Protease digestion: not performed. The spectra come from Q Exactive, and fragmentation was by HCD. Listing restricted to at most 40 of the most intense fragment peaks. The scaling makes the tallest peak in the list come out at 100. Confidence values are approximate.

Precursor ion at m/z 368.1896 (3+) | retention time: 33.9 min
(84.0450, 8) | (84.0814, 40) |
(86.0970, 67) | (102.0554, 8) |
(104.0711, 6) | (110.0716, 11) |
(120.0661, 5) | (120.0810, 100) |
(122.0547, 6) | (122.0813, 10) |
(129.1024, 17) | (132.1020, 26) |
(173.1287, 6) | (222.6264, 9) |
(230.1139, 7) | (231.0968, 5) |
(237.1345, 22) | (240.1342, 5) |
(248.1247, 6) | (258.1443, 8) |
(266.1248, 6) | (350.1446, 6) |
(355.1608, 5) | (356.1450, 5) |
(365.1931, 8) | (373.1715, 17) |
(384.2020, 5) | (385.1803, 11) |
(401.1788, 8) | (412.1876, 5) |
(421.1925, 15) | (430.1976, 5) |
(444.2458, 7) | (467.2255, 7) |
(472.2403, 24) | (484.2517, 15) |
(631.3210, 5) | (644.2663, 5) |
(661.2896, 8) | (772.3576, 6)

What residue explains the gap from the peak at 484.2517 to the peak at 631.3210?
Subtraction gives 147.0693, which matches the residue mass of phenylalanine (F) (147.0684).

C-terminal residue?
Residue: threonine (T).

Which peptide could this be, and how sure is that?
1. KEDVFVHQT - 99%

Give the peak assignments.
120.0661 [y(1)], 248.1247 [y(2)], 385.1803 [y(3)], 484.2517 [y(4)], 631.3210 [y(5)], 258.1443 [b(2)], 373.1715 [b(3)], 472.2403 [b(4)], 102.0554 [y(1)-H2O], 230.1139 [y(2)-H2O], 231.0968 [y(2)-NH3], 467.2255 [y(4)-NH3], 240.1342 [b(2)-H2O], 355.1608 [b(3)-H2O], 356.1450 [b(3)-NH3], 444.2458 [a(4)], 237.1345 [int(VH)], 266.1248 [int(HQ)], 365.1931 [int(VHQ)], 384.2020 [int(FVH)], 84.0450 [imm E-H2O], 84.0814 [imm K-NH3], 110.0716 [imm H], 120.0810 [imm F]